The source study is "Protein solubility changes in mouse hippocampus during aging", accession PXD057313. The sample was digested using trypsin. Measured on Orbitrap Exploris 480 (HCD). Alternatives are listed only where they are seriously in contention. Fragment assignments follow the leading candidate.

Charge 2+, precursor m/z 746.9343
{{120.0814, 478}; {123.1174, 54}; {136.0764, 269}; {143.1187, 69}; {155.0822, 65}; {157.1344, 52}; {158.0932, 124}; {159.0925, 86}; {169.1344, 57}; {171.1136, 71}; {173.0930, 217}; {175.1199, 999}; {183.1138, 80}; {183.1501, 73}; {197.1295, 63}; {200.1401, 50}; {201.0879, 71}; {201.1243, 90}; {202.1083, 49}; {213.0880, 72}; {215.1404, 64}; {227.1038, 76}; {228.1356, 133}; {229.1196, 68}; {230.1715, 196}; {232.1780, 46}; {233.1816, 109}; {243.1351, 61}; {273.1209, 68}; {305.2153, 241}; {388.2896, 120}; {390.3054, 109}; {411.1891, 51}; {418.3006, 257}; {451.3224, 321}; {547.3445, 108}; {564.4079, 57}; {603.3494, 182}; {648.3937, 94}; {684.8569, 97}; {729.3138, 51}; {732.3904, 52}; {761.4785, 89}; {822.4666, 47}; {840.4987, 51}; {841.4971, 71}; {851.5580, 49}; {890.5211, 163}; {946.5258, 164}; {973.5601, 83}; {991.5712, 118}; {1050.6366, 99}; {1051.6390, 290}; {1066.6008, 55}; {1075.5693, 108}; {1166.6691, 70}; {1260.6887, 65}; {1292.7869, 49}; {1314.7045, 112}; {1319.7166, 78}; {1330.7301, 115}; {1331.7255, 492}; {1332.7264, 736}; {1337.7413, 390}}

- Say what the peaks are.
  175.1199,y1
418.3006,b1
305.2153,tag ion
603.3494,y5
946.5258,y8
890.5211,b5
158.0932,y1-17
991.5712,b6
390.3054,a1
1075.5693,y9
547.3445,b2
648.3937,b3
761.4785,b4
973.5601,b6-18
273.1209,y2-17
732.3904,y6

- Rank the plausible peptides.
  (tmtpro)-LETLETIVDR, secure, 99%

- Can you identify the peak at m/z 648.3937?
  Peak m/z 648.3937 -> b3: the first 3 residues (LET), charge 1+.

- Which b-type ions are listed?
  b1, b2, b3, b4, b5 and b6.